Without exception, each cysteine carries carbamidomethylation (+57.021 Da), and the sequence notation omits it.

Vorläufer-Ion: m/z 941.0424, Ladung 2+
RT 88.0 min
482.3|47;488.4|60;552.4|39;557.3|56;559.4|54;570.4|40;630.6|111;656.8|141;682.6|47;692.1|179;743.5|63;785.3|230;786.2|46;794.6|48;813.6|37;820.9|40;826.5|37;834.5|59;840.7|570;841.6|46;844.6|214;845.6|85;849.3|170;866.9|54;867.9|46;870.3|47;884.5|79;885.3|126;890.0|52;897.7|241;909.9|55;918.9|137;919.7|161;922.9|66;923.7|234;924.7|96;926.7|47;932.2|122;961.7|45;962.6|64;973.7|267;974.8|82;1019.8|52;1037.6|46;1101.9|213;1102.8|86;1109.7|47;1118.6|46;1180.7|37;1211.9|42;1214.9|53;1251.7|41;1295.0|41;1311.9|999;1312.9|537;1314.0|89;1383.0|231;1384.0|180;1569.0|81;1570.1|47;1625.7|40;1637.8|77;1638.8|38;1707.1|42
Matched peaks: 488.4 y4 | 559.4 y5 | 630.6 y6 | 743.5 y7 | 844.6 y8 | 973.7 y9 | 1101.9 y10 | 1214.9 y11 | 1311.9 y12 | 656.8 y12 2+ | 1383.0 y13 | 692.1 y13 2+ | 1569.0 y15 | 785.3 y15 2+ | 849.3 y16 2+ | 884.5 y17 2+ | 570.4 b6 | 1037.6 b10 | 1251.7 b12 | 1707.1 b17 | 826.5 y8-H2O | 482.3 b5-NH3 | 552.4 b6-H2O | 1019.8 b10-H2O | 932.2 p-H2O 2+ | 845.6 y8 M+1 | 974.8 y9 M+1 | 1102.8 y10 M+1 | 1312.9 y12 M+1 | 1384.0 y13 M+1 | 1570.1 y15 M+1
Proposed peptides:
1. LAQGEAPIKETLAASLIR: 0.99
Calculated mass: 1880.0731 Da; Precursor error: -1.5 ppm; Backbone bonds with an ion: 14 of 17; From protein: Uncharacterized protein (NWMN_1354, A0A0H3KCS1); Taxon: Staphylococcus aureus; Measured neutral mass: 1880.070 Da; Stretches of unproven order: G4-E5, S15-I17

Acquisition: Taxon: Staphylococcus aureus subsp. aureus str. Newman. The proteins had been digested by trypsin. How were the ions fragmented? By CID. Fragments were measured at unit resolution, so match them within 0.5 m/z.